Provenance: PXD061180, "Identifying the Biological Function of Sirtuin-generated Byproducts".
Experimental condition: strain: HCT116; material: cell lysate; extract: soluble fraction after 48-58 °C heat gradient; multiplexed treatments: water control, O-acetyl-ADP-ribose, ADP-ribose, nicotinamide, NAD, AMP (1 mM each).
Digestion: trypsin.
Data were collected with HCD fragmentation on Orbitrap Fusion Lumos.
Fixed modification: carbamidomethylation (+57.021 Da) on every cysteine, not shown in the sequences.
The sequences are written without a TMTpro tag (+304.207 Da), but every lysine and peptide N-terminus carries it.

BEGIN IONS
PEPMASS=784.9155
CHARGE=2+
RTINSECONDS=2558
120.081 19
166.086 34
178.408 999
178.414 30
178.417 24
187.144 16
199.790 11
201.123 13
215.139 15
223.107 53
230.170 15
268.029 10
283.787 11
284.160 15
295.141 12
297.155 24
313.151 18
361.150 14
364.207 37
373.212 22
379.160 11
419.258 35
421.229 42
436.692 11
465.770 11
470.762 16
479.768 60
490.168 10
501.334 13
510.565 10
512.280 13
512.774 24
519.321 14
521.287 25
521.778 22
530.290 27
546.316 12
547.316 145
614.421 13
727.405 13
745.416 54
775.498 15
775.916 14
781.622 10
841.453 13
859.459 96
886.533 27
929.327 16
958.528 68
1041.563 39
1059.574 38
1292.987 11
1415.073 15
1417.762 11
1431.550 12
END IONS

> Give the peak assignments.
y1 +F = 166.086, y2 +G = 223.107, b1 +N = 419.258, b2 +Q = 547.316, b4 +PT = 745.416, b5 +N = 859.459, b6 +V = 958.528, b7 +T = 1059.574, y4-H2O = 379.160, b2-NH3 = 530.290, b4-H2O = 727.405, b5-H2O = 841.453, b7-H2O = 1041.563, a2 = 519.321, p-H2O++ = 775.916, internal PTN-H2O = 295.141, internal PTN = 313.151, imm F = 120.081

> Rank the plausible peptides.
* NQPTNVTLSSGF (99%)

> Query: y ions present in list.
y1 and y2.

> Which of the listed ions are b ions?
b1, b2, b4, b5, b6 and b7.

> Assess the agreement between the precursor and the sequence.
The theoretical value, m/z 784.9156, yields a relative error of -0.1 ppm.

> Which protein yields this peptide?
Ribonucleases P/MRP protein subunit POP1 (POP1, Q99575), residues 15 to 26.